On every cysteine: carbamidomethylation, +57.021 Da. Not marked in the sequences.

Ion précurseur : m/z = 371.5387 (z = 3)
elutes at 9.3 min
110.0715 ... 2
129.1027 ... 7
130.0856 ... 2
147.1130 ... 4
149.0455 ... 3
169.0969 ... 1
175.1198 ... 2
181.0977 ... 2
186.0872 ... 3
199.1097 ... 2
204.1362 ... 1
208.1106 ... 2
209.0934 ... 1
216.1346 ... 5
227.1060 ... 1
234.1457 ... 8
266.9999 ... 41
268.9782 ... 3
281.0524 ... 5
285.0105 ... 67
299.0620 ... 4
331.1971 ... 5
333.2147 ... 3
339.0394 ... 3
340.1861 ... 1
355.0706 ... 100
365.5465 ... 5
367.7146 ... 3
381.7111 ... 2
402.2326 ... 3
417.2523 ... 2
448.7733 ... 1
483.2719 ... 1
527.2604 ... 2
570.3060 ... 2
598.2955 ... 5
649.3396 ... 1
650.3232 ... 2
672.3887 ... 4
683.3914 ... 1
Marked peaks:
147.1130 → y1 +K
234.1457 → y2 +S
331.1971 → y3 +P
402.2326 → y4 +A
448.7733 → y9^2+
527.2604 → b5
598.2955 → b6 +A
129.1027 → y1-H2O
130.0856 → y1-NH3
216.1346 → y2-H2O
227.1060 → b4-NH3^2+
Candidate: DTRPGAIAPSK, probability 0.90
Modifications: none; Formula: C47H81N15O16; Calculated mass: 1111.5986 Da; Precursor mass error: -3.9 ppm; Matched intensity: 14%; Bonds covered: 7 of 10; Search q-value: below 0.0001; Order not fixed by the main ion series: D1-T2, R3-G5

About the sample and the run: The sample material stems from Bos taurus. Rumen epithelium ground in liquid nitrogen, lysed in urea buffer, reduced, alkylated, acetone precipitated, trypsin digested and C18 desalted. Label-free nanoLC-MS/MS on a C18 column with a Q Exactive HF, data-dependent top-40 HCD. Sample conditions: strain: Holstein; material: rumen epithelium. The proteins had been digested by trypsin. The instrument was Q Exactive HF, and the fragmentation method was HCD.